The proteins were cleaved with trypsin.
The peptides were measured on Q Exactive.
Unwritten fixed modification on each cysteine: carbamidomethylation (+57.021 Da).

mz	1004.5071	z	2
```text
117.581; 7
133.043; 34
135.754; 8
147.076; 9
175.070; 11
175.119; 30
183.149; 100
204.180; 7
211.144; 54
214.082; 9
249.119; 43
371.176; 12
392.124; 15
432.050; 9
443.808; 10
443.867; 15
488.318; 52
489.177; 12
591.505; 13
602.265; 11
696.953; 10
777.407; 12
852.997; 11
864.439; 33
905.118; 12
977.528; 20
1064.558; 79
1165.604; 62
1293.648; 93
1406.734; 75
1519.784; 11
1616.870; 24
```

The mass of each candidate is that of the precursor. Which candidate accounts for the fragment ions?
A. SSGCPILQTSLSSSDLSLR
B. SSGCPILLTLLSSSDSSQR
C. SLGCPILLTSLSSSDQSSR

SSGCPILQTSLSSSDLSLR, listed as A. b and y ions matched: 14 for A, 8 for B and 1 for C.

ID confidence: 0.99
Fragment ions: 175.119 y1 | 488.318 y4 | 777.407 y7 | 864.439 y8 | 977.528 y9 | 1064.558 y10 | 1165.604 y11 | 1293.648 y12 | 1406.734 y13 | 1616.870 y15 | 175.070 b2 | 392.124 b4 | 489.177 b5 | 602.265 b6 | 214.082 b3-H2O | 147.076 a2 | 183.149 PI-CO internal | 211.144 PI internal | 371.176 CPI internal | 133.043 imm. C(cam)